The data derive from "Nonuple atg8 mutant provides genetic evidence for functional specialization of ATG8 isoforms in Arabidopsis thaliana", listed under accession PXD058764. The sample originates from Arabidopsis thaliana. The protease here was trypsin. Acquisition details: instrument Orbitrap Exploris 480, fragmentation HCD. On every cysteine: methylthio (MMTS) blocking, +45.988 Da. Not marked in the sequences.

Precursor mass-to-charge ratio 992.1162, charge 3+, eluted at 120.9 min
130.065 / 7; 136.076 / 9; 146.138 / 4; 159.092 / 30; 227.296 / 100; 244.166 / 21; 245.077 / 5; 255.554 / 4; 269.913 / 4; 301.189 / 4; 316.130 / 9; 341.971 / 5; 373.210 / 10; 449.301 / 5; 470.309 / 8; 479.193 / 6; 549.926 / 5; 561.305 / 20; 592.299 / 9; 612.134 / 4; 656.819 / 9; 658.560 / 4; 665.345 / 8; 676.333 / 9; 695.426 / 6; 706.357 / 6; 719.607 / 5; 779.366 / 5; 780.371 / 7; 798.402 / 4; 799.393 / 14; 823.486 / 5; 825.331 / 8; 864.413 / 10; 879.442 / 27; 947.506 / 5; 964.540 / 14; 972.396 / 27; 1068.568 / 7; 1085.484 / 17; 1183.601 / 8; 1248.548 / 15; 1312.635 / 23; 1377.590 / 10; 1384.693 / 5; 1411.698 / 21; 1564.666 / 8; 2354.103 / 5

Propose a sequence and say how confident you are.
1. SLIRPQQMNDEVWEYLFCDGPYPK: 90%

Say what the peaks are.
[(159.092, "immonium W"), (972.396, "y8"), (1312.635, "b11"), (244.166, "y2"), (1411.698, "b12"), (561.305, "y5"), (1085.484, "y9"), (1248.548, "y10"), (799.393, "b13²⁺"), (1377.590, "y11"), (136.076, "immonium Y"), (676.333, "y6"), (316.130, "int. WE"), (592.299, "b10²⁺"), (656.819, "b11²⁺"), (1183.601, "b10"), (470.309, "b4"), (825.331, "y7"), (1068.568, "b9"), (695.426, "b6"), (706.357, "b12²⁺"), (479.193, "int. WEY"), (245.077, "int. DE"), (823.486, "b7")]